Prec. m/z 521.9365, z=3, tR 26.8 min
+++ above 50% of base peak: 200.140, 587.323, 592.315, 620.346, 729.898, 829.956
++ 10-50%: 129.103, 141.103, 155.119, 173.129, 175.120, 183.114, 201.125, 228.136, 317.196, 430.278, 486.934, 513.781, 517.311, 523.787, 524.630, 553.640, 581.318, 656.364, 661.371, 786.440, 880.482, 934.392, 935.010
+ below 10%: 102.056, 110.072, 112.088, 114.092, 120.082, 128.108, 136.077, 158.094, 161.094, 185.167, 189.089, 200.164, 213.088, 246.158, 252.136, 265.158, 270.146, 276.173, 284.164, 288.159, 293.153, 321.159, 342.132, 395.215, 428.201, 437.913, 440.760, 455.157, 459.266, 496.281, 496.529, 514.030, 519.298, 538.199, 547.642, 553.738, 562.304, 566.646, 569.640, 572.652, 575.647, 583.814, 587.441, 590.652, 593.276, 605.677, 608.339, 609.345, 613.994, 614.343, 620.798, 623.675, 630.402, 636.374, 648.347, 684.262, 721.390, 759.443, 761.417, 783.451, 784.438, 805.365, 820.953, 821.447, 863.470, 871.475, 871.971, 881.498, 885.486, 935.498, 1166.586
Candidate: KMADFPDEISLAAR
Match confidence: strong, 90%
Lower-ranked matches: none close
Modified residues: none; Theoretical neutral mass: 1562.7763 Da; Precursor mass error: +7.3 ppm; Matched intensity: 11%; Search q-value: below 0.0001; Source protein: Arginine--tRNA ligase (argS, A0A8S0W6D8); Position in protein: 484-497; Protein's organism: Acididesulfobacillus acetoxydans
Explained peaks: {"102.06": "E immonium", "112.09": "R-NH3 immonium", "120.08": "F immonium", "158.09": "y1-NH3", "175.12": "y1", "246.16": "y2", "317.20": "y3", "428.20": "b4-H2O", "430.28": "y4", "517.31": "y5", "593.28": "b5", "630.40": "y6", "759.44": "y7", "805.37": "b7", "934.39": "b8"}

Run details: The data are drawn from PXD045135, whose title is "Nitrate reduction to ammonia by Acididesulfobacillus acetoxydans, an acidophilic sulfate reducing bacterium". Sample from Acididesulfobacillus acetoxydans. Protein digestion was performed with trypsin. Fragmentation was carried out by HCD, with Orbitrap Exploris 480 as the instrument.